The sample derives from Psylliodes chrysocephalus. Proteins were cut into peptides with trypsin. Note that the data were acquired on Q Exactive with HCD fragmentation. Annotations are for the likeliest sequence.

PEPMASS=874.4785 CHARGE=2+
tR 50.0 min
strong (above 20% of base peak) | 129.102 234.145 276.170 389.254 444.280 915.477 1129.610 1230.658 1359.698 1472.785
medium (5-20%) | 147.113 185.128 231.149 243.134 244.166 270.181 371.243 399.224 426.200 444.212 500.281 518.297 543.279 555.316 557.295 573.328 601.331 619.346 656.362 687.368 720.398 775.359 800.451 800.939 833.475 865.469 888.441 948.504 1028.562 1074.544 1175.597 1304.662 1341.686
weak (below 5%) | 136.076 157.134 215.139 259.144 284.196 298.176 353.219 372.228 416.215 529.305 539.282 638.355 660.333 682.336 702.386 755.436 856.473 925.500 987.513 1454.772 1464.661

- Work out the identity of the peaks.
  147.113 y1, 234.145 y2, 444.280 y4, 573.328 y5, 687.368 y6, 800.451 y7, 915.477 y8, 1028.562 y9, 1129.610 y10, 1230.658 y11, 1359.698 y12, 1472.785 y13, 800.939 y14^2, 276.170 b2, 389.254 b3, 518.297 b4, 619.346 b5, 720.398 b6, 833.475 b7, 948.504 b8, 1304.662 b11, 129.102 y1-H2O, 555.316 y5-H2O, 1341.686 y12-H2O, 1454.772 y13-H2O, 259.144 b2-NH3, 371.243 b3-H2O, 372.228 b3-NH3, 601.331 b5-H2O, 702.386 b6-H2O, 865.469 precursor-H2O^2, 215.139 internal TI, 243.134 internal IE, 298.176 internal PLS

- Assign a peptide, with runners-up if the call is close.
  #1 FKIETTIDLNEPLSK, near certain